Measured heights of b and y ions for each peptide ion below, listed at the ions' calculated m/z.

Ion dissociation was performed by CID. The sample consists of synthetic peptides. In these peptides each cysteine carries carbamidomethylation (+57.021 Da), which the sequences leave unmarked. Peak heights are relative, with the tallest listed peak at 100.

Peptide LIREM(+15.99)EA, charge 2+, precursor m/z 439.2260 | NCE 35
'394.702': 100 [b6^2]
'651.277': 78 [y5]
'659.354': 29 [b5]
'227.175': 15 [b2]
'383.277': 11 [b3]
'788.397': 9 [b6]
'764.361': 7 [y6]
'512.319': 6 [b4]
'330.181': 5 [b5^2]
'366.133': 4 [y3]
'219.098': 4 [y2]
'495.176': 3 [y4]
'382.684': 1 [y6^2]
'256.663': 1 [b4^2]
'326.142': 1 [y5^2]

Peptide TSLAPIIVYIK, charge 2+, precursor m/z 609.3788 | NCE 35
'845.549': 100 [y7]
'916.587': 31 [y8]
'373.208': 29 [b4]
'1029.671': 23 [y9]
'423.260': 23 [y3]
'423.278': 23 [y7^2]
'302.171': 13 [b3]
'515.339': 7 [y9^2]
'522.329': 4 [y4]
'189.087': 3 [b2]
'795.497': 2 [b8]
'635.413': 2 [y5]
'696.429': 2 [b7]
'458.797': 2 [y8^2]
'558.855': 1 [y10^2]
'748.497': 1 [y6]
'1071.645': 1 [b10]
'260.197': 1 [y2]
'583.345': 1 [b6]
'958.561': 1 [b9]
'1116.703': 1 [y10]
'470.261': 1 [b5]

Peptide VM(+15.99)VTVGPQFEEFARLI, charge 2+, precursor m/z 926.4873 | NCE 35
'1306.679': 100 [y11]
'1249.658': 33 [y10]
'860.940': 20 [b15^2]
'804.398': 20 [b14^2]
'1405.747': 16 [y12]
'803.435': 16 [y14^2]
'1506.795': 14 [y13]
'877.478': 11 [y7]
'546.296': 10 [b5]
'619.393': 9 [y5]
'1605.864': 9 [y14]
'748.435': 9 [y6]
'401.287': 8 [y3]
'447.227': 7 [b4]
'1024.546': 6 [y8]
'472.324': 6 [y4]
'346.180': 5 [b3]
'828.428': 3 [b8]
'603.317': 3 [b6]
'1233.582': 3 [b11]
'1104.539': 3 [b10]
'1451.688': 3 [b13]
'753.901': 3 [y13^2]
'1607.789': 3 [b14]
'876.953': 3 [y15^2]
'975.497': 2 [b9]
'703.377': 2 [y12^2]
'1380.650': 2 [b12]
'625.332': 2 [y10^2]
'1152.605': 1 [y9]
'653.843': 1 [y11^2]
'700.370': 1 [b7]
'1720.873': 1 [b15]

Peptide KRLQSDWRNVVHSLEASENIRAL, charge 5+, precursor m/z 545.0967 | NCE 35
'640.678': 100 [b16^3]
'750.717': 77 [b19^3]
'586.367': 59 [y5]
'669.689': 44 [b17^3]
'359.240': 44 [y3]
'712.703': 26 [b18^3]
'472.324': 25 [y4]
'670.352': 21 [y12^2]
'536.290': 20 [b13^3]
'364.706': 14 [b6^2]
'665.357': 11 [y17^3]
'293.687': 10 [y5^2]
'728.405': 10 [b6]
'715.410': 9 [y6]
'616.999': 9 [b15^3]
'526.346': 7 [b4]
'501.764': 7 [y9^2]
'507.280': 6 [b12^3]
'401.725': 5 [y7^2]
'358.208': 4 [y6^2]
'691.886': 4 [b11^2]
'802.442': 4 [y7]
'513.283': 4 [y14^3]
'642.352': 3 [b10^2]
'480.260': 3 [y13^3]
'703.699': 3 [y18^3]
'428.570': 3 [b10^3]
'461.593': 3 [b11^3]
'437.243': 3 [y8^2]
'760.416': 3 [b12^2]
'203.139': 2 [y2]
'398.287': 2 [b3]
'873.479': 2 [y8]
'236.666': 2 [y4^2]
'457.746': 1 [b7^2]
'860.474': 1 [b14^2]
'601.822': 1 [y11^2]
'732.710': 1 [y19^3]
'592.818': 1 [b9^2]
'243.473': 1 [b6^3]
'285.203': 1 [b2]
'357.533': 1 [b8^3]
'769.420': 1 [y14^2]
'447.237': 1 [y12^3]
'1002.521': 1 [y9]
'960.514': 1 [b16^2]
'395.548': 1 [b9^3]
'551.297': 1 [y15^3]
'788.412': 1 [b20^3]
'775.396': 1 [y20^3]
'826.442': 1 [y15^2]
'813.091': 1 [y21^3]
'558.306': 1 [y10^2]
'840.446': 1 [b21^3]
'924.995': 1 [b15^2]
'904.492': 1 [y16^2]
'307.193': 1 [b5^2]
'205.131': 1 [b5^3]
'305.500': 1 [b7^3]
'176.120': 1 [b4^3]
'1098.561': 1 [y19^2]
'914.484': 1 [b7]
'1202.638': 1 [y11]
'1260.165': 1 [b21^2]

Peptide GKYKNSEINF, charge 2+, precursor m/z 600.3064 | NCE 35
'517.767': 100 [b9^2]
'920.484': 66 [b8]
'591.325': 43 [b5]
'1014.489': 31 [y8]
'280.129': 28 [y2]
'807.400': 15 [b7]
'477.282': 12 [b4]
'851.426': 10 [y7]
'186.124': 7 [b2]
'393.213': 5 [y3]
'349.187': 5 [b3]
'678.357': 5 [b6]
'1034.526': 4 [b9]
'460.745': 4 [b8^2]
'522.256': 3 [y4]
'723.331': 3 [y6]
'571.796': 2 [y9^2]
'507.748': 2 [y8^2]
'609.288': 1 [y5]
'404.203': 1 [b7^2]
'426.217': 1 [y7^2]
'296.166': 1 [b5^2]

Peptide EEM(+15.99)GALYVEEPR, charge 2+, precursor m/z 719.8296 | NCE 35
'629.325': 100 [y5]
'792.389': 97 [y6]
'905.473': 42 [y7]
'530.257': 32 [y4]
'272.172': 15 [y2]
'401.214': 14 [y3]
'590.787': 13 [y10^2]
'1033.531': 10 [y9]
'810.334': 9 [b7]
'647.271': 9 [b6]
'909.402': 8 [b8]
'1038.445': 7 [b9]
'1167.487': 7 [b10]
'517.269': 7 [y9^2]
'534.186': 5 [b5]
'976.510': 4 [y8]
'1180.567': 2 [y10]
'406.128': 1 [b3]
'655.308': 1 [y11^2]
'259.092': 1 [b2]
'463.149': 1 [b4]
'453.240': 1 [y7^2]
'1264.540': 1 [b11]
'1309.609': 1 [y11]

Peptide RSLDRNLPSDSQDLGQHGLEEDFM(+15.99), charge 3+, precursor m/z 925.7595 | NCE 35
'742.858': 100 [b13^2]
'577.799': 61 [b10^2]
'1232.078': 48 [b22^2]
'960.470': 44 [b17^2]
'960.899': 44 [y17^2]
'891.940': 32 [b16^2]
'799.318': 22 [y6]
'799.400': 22 [b14^2]
'1045.522': 20 [b19^2]
'1110.044': 20 [b20^2]
'1291.562': 19 [y11]
'1152.514': 17 [y20^2]
'472.251': 15 [b4]
'1305.613': 15 [b23^2]
'1621.680': 12 [y14]
'1174.565': 12 [b21^2]
'827.911': 10 [b15^2]
'856.339': 10 [y7]
'993.398': 10 [y8]
'988.980': 8 [b18^2]
'1178.478': 8 [y10]
'685.345': 8 [b12^2]
'1154.591': 7 [b10]
'428.149': 5 [y3]
'428.243': 5 [b7^2]
'313.122': 5 [y2]
'952.532': 4 [b8]
'855.480': 4 [b7]
'686.234': 3 [y5]
'371.701': 3 [b6^2]
'621.315': 2 [b11^2]
'314.680': 2 [b5^2]
'1121.457': 2 [y9]
'1406.589': 2 [y12]
'1484.709': 2 [b13]
'520.286': 2 [b9^2]
'357.224': 1 [b3]
'1920.792': 1 [y17]
'557.191': 1 [y4]
'868.857': 1 [y15^2]
'811.344': 1 [y14^2]
'646.285': 1 [y11^2]
'628.353': 1 [b5]
'1039.564': 1 [b9]
'1210.027': 1 [y21^2]
'476.770': 1 [b8^2]
'1266.569': 1 [y22^2]
'1017.441': 1 [y18^2]
'1241.623': 1 [b11]
'703.798': 1 [y12^2]
'497.203': 1 [y8^2]
'589.743': 1 [y10^2]
'561.232': 1 [y9^2]
'1074.463': 1 [y19^2]
'1534.648': 1 [y13]
'1736.707': 1 [y15]
'1369.682': 1 [b12]
'912.373': 1 [y16^2]
'1654.814': 1 [b15]
'1823.739': 1 [y16]
'1782.873': 1 [b16]

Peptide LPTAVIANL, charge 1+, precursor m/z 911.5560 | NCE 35
'595.381': 100 [b6]
'666.419': 93 [b7]
'780.461': 92 [b8]
'482.297': 84 [b5]
'798.472': 14 [y8]
'383.229': 10 [b4]
'529.334': 5 [y5]
'600.372': 5 [y6]
'701.419': 4 [y7]
'430.266': 2 [y4]
'312.192': 1 [b3]
'317.182': 1 [y3]